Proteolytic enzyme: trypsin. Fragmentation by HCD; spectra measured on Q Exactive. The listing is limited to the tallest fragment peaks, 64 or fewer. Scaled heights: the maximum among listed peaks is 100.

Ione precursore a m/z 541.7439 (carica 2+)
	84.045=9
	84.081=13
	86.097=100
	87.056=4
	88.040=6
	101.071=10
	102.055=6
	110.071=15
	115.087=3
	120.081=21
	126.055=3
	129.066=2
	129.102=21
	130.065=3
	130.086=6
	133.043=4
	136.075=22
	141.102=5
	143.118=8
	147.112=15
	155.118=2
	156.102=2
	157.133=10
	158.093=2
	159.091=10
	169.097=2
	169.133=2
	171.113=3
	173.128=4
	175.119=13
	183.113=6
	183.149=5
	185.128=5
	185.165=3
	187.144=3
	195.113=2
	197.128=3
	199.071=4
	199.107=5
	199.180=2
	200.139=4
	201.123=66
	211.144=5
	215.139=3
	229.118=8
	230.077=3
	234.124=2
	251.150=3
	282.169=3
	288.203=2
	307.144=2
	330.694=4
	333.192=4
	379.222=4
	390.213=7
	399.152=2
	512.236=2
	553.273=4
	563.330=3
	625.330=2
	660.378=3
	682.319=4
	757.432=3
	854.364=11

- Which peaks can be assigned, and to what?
  84.045 E-H2O immonium
84.081 K-NH3 immonium
86.097 L/I immonium
88.040 a1
102.055 E immonium
129.102 y1-H2O
130.086 y1-NH3
136.075 Y immonium
143.118 LG-CO internal
147.112 y1
159.091 W immonium
171.113 LG internal
201.123 a2
229.118 b2
333.192 y2
390.213 y3
553.273 y4
682.319 y5
854.364 y7

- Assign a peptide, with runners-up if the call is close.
  * DLGDEYGWK - 0.99

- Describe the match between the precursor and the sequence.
  Using the theoretical m/z of 541.7431, one obtains an error of +1.5 ppm.

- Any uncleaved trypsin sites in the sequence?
  Missed cleavages: none.

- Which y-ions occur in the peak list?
  y1, y2, y3, y4, y5 and y7.